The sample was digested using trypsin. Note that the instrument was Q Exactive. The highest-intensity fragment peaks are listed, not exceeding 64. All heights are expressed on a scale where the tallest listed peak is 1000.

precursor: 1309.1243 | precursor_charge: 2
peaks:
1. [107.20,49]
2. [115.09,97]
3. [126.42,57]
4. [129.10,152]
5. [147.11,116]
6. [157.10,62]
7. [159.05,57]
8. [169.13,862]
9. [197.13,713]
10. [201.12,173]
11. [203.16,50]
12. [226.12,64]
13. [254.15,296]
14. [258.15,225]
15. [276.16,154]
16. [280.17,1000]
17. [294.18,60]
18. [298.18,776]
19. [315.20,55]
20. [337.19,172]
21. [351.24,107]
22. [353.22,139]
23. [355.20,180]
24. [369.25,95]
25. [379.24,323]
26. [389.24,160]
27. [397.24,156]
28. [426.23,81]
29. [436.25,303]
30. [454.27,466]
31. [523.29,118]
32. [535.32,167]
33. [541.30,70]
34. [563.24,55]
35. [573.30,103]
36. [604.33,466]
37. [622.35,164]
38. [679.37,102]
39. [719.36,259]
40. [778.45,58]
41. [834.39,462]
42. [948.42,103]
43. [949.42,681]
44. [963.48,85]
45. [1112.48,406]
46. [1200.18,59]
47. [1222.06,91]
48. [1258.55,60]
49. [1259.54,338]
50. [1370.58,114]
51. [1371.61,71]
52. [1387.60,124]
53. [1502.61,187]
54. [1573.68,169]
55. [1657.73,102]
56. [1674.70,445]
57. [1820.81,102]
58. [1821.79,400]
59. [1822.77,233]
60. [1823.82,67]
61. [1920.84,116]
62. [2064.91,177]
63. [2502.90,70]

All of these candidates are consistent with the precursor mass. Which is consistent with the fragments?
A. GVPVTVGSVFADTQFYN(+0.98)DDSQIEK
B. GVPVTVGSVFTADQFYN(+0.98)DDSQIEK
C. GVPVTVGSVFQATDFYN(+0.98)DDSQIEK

B, namely GVPVTVGSVFTADQFYN(+0.98)DDSQIEK. The number of matched b and y ions is 18 for A, 20 for B and 17 for C.

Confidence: secure
Explained peaks: 147.11 -> y1 +K, 276.16 -> y2 +E, 389.24 -> y3 +I, 604.33 -> y5 +SQ, 719.36 -> y6 +D, 834.39 -> y7 +D, 949.42 -> y8 +N(+0.98), 1112.48 -> y9 +Y, 1259.54 -> y10 +F, 1387.60 -> y11 +Q, 1502.61 -> y12 +D, 1573.68 -> y13 +A, 1674.70 -> y14 +T, 1821.79 -> y15 +F, 1920.84 -> y16 +V, 2064.91 -> y18 +GS, 157.10 -> b2 +GV, 254.15 -> b3 +P, 353.22 -> b4 +V, 454.27 -> b5 +T, 258.15 -> y2-H2O, 1370.58 -> y11-NH3, 1222.06 -> y22-H2O(2+), 436.25 -> b5-H2O, 535.32 -> b6-H2O, 679.37 -> b8-H2O, 778.45 -> b9-H2O, 129.10 -> a2, 169.13 -> int(VP-CO), 197.13 -> int(VP), 201.12 -> int(VT), 280.17 -> int(PVT-H2O), 298.18 -> int(PVT), 397.24 -> int(VPVT), 541.30 -> int(PVTVGS)